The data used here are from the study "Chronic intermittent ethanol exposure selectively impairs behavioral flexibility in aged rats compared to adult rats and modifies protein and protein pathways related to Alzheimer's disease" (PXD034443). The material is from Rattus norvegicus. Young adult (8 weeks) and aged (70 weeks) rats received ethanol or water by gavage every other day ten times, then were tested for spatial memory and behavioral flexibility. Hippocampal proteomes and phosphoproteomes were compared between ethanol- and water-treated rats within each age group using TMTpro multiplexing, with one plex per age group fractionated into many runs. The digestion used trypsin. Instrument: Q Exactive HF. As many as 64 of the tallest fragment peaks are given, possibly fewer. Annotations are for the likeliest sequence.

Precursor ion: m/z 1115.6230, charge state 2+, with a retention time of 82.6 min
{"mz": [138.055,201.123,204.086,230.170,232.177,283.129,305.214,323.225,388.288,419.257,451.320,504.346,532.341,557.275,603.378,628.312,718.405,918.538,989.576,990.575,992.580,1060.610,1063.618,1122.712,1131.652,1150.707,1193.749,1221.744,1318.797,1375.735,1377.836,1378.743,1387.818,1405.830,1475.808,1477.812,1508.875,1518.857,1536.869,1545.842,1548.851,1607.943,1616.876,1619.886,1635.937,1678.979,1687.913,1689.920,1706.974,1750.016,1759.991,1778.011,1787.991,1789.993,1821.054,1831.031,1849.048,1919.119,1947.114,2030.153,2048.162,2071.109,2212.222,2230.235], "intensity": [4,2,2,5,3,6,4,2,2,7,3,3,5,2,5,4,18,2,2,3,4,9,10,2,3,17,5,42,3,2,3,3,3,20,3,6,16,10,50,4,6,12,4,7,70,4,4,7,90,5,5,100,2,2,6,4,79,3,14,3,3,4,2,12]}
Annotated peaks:
b12 1778.011
b11 1706.974
b13 1849.048
b10 1635.937
b9 1536.869
b6 1221.744
b8 1405.830
b4 718.405
b5 1150.707
a9 1508.875
a10 1607.943
p 2230.235
b9-H2O 1518.857
b1 419.257
a13 1821.054
y2 283.129
a12 1750.016
a6 1193.749
b3 603.378
b12-H2O 1759.991
b2 532.341
a11 1678.979
cleaved tag 305.214
b13-H2O 1831.031
a2 504.346
b7 1318.797
b8-H2O 1387.818
a8 1377.836
int PSMVAA 557.275
int VT 201.123
a5 1122.712
Call: (tmtpro)-NLADK(tmtpro)APSMVAAAVTY 99%
Mods: a TMTpro tag on the N-terminus and a TMTpro tag on K5
Theoretical neutral mass: 2229.2324 Da
Explained intensity: 82%
From protein: ATP synthase F(0) complex subunit g, mitochondrial (Atp5mg, Q6PDU7)
Location: 7-22
Taxon: Rattus norvegicus
Neutral mass: 2229.231 Da
Termini: one end was not made by the enzyme